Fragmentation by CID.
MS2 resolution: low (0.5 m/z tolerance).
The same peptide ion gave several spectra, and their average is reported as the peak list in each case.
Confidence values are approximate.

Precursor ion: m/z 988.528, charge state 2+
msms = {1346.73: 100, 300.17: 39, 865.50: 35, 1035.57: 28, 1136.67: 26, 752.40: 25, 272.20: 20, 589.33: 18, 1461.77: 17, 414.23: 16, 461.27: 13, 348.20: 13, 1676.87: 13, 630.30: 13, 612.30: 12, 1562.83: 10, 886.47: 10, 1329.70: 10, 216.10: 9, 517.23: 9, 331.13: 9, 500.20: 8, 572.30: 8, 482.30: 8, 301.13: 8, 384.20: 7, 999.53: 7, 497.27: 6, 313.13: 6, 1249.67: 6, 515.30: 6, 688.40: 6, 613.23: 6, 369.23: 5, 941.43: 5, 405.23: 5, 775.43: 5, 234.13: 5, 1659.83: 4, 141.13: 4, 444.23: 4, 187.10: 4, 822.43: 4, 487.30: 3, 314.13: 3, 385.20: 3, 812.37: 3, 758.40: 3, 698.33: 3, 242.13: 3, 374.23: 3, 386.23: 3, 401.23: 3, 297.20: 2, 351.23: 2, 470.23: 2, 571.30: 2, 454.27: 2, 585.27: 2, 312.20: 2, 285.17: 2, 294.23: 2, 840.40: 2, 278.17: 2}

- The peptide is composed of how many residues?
  Its length is 17 residues.

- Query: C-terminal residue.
  Residue: lysine (K).

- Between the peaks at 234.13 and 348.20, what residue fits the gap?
  The spacing of 114.07 matches asparagine (N), whose residue mass is 114.04.

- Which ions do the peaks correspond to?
  y2 +SK = 234.13 | y3 +N = 348.20 | y4 +I = 461.27 | y5 +Q = 589.33 | y6 +Y = 752.40 | y7 +L = 865.50 | y9 +GI = 1035.57 | y10 +T = 1136.67 | y11 +L = 1249.67 | y12 +P = 1346.73 | y13 +D = 1461.77 | y14 +T = 1562.83 | y15 +N = 1676.87 | b2 +LW = 300.17 | b3 +N = 414.23 | b4 +T = 515.30 | b5 +D = 630.30 | b7 +PL = 840.40 | b8 +T = 941.43 | y2-H2O = 216.10 | y3-NH3 = 331.13 | y4-NH3 = 444.23 | y5-H2O = 571.30 | y5-NH3 = 572.30 | y12-NH3 = 1329.70 | y15-NH3 = 1659.83 | b4-H2O = 497.27 | b5-H2O = 612.30 | b7-H2O = 822.43 | a2 = 272.20 | a4 = 487.30 | a7 = 812.37

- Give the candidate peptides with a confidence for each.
  LWNTDPLTGILYQINSK (0.99)

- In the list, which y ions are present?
  y2, y3, y4, y5, y6, y7, y9, y10, y11, y12, y13, y14 and y15.

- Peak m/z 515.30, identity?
  The signal at m/z 515.30 corresponds to b4, namely the first 4 residues (LWNT), charge 1+.

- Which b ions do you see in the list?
  b2, b3, b4, b5, b7 and b8.